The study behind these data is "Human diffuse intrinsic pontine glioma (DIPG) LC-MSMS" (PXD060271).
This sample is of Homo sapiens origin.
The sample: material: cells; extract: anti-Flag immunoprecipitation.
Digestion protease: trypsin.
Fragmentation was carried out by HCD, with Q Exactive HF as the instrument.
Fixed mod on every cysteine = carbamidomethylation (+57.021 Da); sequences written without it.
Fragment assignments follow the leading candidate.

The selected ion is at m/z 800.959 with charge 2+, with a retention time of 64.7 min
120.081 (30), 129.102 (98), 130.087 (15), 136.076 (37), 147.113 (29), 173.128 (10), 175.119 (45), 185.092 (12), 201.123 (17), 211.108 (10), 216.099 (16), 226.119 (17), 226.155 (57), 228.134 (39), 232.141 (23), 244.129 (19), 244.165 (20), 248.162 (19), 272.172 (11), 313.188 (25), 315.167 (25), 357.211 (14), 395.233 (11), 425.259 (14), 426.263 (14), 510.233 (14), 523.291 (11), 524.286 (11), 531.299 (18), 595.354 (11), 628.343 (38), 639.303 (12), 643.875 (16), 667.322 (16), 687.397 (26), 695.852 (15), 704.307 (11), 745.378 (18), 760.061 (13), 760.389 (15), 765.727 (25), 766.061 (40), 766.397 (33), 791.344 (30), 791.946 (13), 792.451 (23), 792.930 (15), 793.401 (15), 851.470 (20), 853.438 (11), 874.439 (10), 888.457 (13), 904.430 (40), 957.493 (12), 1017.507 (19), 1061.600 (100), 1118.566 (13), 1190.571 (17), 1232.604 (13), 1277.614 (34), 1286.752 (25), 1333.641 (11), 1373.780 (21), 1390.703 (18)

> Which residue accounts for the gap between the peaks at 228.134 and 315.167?
The gap is 87.033, which matches serine (S), residue mass 87.032.

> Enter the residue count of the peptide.
The peptide has 16 residues.

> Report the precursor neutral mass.
1599.903 Da, calculated as (m/z − 1.00728) × 2.

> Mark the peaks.
147.113 -> y1 +K, 248.162 -> y2 +T, 395.233 -> y3 +F, 523.291 -> y5 +GA, 851.470 -> y9, 1061.600 -> y11 +PI, 531.299 -> y11^2, 595.354 -> y12^2 +K, 1286.752 -> y13 +P, 643.875 -> y13^2, 1373.780 -> y14 +S, 687.397 -> y14^2, 228.134 -> b2 +VQ, 315.167 -> b3 +S, 129.102 -> y1-18, 130.087 -> y1-17, 211.108 -> b2-17, 791.946 -> precursor-18^2, 792.451 -> precursor-17^2, 216.099 -> internal TGG, 313.188 -> internal SPK, 120.081 -> imm(F)

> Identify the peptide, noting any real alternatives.
VQSPKPITGGLGAFTK - 99%

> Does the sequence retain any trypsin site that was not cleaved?
No missed sites.

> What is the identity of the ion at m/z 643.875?
That peak, m/z 643.875, is y13^2: the last 13 residues (PKPITGGLGAFTK), charge 2+.

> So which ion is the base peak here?
The peak at m/z 1061.600 comes from y11, that is, the last 11 residues (PITGGLGAFTK), charge 1+.